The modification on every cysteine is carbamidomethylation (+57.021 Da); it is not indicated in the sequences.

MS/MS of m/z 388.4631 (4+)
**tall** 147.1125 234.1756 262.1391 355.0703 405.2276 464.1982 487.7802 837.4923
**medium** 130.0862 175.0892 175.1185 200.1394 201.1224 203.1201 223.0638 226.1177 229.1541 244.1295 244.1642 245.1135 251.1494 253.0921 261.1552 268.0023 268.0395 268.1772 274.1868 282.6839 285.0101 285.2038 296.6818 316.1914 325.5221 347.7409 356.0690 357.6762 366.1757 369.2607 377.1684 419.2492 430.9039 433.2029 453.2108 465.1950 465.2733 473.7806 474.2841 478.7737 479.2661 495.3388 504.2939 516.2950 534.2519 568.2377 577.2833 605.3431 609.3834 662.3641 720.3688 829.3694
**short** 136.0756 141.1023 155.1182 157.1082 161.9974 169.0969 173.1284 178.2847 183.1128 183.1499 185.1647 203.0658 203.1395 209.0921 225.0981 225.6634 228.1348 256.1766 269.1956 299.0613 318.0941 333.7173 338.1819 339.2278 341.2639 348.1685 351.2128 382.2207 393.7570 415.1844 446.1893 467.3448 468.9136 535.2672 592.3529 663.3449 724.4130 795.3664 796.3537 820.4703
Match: RKPLNIDHLSDDK, probability 99%
Mods: none; Molecular formula: C66H111N21O22; Error: +1.3 ppm; Share of listed intensity explained: 41%; Backbone bonds with an ion: 10 of 12; Neutral mass: 1549.823 Da; Order not fixed by the main ion series: R1-K2, P3-L4
Fragment ions:
  147.1125 y1
  262.1391 y2
  377.1684 y3
  464.1982 y4
  577.2833 y5
  357.6762 y6^2
  829.3694 y7
  415.1844 y7^2
  285.2038 b2
  495.3388 b4
  609.3834 b5
  837.4923 b7
  419.2492 b7^2
  487.7802 b8^2
  325.5221 b8^3
  468.9136 b12^3
  130.0862 y1-NH3
  244.1295 y2-H2O
  245.1135 y2-NH3
  446.1893 y4-H2O
  268.1772 b2-NH3
  592.3529 b5-NH3
  296.6818 b5-NH3^2
  820.4703 b7-NH3
  478.7737 b8-H2O^2
  479.2661 b8-NH3^2
  467.3448 a4
  318.0941 internal SDD
  338.1819 internal HLS
  366.1757 internal IDH
  453.2108 internal DHLS

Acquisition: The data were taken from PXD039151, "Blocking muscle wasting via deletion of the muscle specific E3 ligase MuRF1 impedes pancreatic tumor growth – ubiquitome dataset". The biological source of the sample is Mus musculus. The sample: material: tibialis anterior muscle (pooled); extract: diGly (K-ε-GG) ubiquitin remnant peptide enrichment. Proteins were cut into peptides with trypsin. The instrument was Orbitrap Fusion Lumos, and the fragmentation method was HCD.